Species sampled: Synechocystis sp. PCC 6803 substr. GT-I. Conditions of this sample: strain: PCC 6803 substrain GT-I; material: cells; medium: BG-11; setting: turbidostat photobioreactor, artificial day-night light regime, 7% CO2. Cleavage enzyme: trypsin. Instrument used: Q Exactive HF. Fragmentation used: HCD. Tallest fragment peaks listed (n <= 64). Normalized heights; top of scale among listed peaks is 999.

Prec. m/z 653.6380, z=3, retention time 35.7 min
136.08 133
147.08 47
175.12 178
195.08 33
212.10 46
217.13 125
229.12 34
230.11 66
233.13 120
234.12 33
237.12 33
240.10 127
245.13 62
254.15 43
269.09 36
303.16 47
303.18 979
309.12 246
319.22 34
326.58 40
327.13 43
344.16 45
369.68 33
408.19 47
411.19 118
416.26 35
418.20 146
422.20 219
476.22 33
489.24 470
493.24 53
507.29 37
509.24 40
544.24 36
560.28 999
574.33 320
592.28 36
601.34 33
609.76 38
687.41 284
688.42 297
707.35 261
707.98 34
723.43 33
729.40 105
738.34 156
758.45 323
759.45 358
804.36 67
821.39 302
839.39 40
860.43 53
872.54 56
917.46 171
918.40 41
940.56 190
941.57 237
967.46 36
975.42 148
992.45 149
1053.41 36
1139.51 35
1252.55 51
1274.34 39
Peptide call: FPYTTQTQGNNFAADQR - 99%
Modified residues: none
Elemental formula: C85H123N25O29
Theoretical neutral mass: 1957.8919 Da
Error: +0.2 ppm
Share of listed intensity explained: 54%
Backbone bonds with an ion: 13 of 16
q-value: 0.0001
From protein: C-phycocyanin alpha subunit (cpcA, Q54715)
Protein's organism: Synechocystis sp.
Measured neutral mass: 1957.892 Da
Order taken from the database: F1-P2, T5-Q6, G9-N10
Peak labels: 175.12 y1+, 303.18 y2+, 418.20 y3+, 489.24 y4+, 560.28 y5+, 707.35 y6+, 821.39 y7+, 411.19 y7++, 992.45 y9+, 245.13 b2+, 408.19 b3+, 509.24 b4+, 738.34 b6+, 839.39 b7+, 967.46 b8+, 1252.55 b11+, 804.36 y7-NH3+, 918.40 y8-NH3+, 975.42 y9-NH3+, 592.28 b5-H2O+, 217.13 a2+, 212.10 int(TQ-H2O), 230.11 int(TQ), 136.08 Y immonium